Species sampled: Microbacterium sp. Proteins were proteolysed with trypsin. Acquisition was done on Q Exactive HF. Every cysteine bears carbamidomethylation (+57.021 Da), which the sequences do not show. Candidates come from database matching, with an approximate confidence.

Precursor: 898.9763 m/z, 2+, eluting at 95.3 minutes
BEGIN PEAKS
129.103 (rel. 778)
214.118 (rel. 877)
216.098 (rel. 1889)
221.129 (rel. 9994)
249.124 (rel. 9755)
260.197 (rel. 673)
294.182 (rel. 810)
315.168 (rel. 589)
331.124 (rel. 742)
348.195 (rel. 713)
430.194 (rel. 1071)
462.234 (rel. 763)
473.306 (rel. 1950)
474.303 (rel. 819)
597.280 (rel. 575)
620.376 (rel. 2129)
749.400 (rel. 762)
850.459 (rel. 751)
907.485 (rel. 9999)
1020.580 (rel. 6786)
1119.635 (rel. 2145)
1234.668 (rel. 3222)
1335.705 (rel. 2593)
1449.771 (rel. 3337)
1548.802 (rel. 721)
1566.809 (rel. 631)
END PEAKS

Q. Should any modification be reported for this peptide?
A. None.

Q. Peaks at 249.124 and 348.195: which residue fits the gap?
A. They sit 99.071 apart, and that matches valine (V) (residue mass 99.068).

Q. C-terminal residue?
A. Lysine (K)

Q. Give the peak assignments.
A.
y2 +LK	260.197
y5 +GGV	473.306
y6 +F	620.376
y8 +TE	850.459
y9 +G	907.485
y10 +I	1020.580
y11 +V	1119.635
y12 +D	1234.668
y13 +T	1335.705
y14 +N	1449.771
y15 +V	1548.802
b2 +TF	249.124
b3 +V	348.195
b4 +N	462.234
y1-H2O	129.103
a2	221.129
int. VN	214.118
int. NT	216.098
int. VNT	315.168
int. NTD	331.124
int. VNTD	430.194

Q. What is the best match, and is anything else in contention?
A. TFVNTDVIGTEFGGVLK (confidence 99%)